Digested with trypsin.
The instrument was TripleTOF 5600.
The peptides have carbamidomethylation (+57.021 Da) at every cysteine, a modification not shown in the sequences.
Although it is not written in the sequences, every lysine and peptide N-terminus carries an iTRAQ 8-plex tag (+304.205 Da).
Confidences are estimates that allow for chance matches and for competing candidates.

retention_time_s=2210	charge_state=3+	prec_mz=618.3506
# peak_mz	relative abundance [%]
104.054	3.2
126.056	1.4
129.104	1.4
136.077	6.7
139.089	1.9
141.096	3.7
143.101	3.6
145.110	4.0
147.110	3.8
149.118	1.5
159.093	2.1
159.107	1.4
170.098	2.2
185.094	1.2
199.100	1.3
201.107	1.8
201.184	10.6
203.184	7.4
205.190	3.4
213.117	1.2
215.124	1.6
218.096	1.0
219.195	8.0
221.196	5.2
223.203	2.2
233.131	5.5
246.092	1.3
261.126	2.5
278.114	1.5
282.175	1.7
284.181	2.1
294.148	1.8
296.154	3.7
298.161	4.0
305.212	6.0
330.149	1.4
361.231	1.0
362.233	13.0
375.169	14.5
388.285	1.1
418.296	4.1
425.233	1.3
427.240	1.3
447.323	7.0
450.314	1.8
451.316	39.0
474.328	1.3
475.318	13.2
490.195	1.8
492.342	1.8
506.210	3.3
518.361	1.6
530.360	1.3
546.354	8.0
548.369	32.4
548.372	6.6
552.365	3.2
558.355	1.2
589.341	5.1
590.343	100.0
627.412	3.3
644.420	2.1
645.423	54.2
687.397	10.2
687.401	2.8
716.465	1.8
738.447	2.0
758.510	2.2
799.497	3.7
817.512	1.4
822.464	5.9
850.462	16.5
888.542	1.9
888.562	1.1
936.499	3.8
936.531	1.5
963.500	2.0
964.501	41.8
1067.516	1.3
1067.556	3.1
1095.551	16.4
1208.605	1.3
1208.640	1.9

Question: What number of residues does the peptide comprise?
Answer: The peptide has 11 residues.

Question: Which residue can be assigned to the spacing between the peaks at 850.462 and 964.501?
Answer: The step is 114.039; asparagine (N) has residue mass 114.043 and matches it.

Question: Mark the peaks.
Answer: 590.34 b3 | 645.42 y3 | 964.50 b6 | 451.32 y1 | 850.46 b5 | 1095.55 b7 | 375.17 internal PYN | 475.32 b2 | 362.23 b1 | 687.40 b4 | 447.32 a2 | 136.08 imm. Y | 548.37 y2 | 305.21 tag ion | 822.46 a5 | 627.41 y3-H2O | 506.21 internal PYNM | 104.05 imm. M | 1067.56 a7 | 758.51 y4 | 1208.64 b8 | 490.20 internal DPYN | 278.11 internal YN | 246.09 internal NM | 530.36 y2-H2O | 218.10 internal NM-CO

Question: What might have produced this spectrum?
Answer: GLDPYNMLPPK
Confidence: 99%

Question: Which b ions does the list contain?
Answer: b1, b2, b3, b4, b5, b6, b7 and b8.

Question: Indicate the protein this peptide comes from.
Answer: Cytochrome c oxidase subunit 5B, mitochondrial (Cox5b, P19536), residues 57 to 67; the same sequence is also encoded elsewhere (other genes: 1).

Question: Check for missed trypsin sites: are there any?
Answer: No, none.

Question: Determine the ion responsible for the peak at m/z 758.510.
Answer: m/z 758.510 is y4: the last 4 residues (LPPK), charge 1+.